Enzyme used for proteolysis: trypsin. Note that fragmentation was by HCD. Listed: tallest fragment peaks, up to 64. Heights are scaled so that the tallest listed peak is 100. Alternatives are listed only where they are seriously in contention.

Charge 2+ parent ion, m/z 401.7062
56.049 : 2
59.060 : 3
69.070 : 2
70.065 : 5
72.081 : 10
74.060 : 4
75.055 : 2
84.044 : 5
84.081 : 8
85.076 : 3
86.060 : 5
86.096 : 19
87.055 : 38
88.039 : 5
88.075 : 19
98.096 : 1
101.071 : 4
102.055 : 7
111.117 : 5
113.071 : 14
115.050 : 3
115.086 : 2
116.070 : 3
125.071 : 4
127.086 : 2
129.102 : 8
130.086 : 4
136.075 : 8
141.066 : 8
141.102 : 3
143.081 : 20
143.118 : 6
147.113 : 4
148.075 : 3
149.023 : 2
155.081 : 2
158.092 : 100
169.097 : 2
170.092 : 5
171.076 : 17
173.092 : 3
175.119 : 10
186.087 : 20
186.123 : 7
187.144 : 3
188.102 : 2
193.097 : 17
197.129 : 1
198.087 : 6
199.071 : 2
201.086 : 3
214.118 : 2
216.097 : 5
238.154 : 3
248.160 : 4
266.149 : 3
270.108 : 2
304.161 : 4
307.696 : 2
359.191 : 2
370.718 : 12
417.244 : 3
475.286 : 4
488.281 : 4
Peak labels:
- y1, 175.119
- y2, 304.161
- y3, 417.244
- y4, 488.281
- b2, 186.087
- a2, 158.092
- imm E-H2O, 84.044
- imm L/I, 86.096
- imm N, 87.055
- imm E, 102.055
Candidate: ANEALER, tentative
Neutral mass: 801.398 Da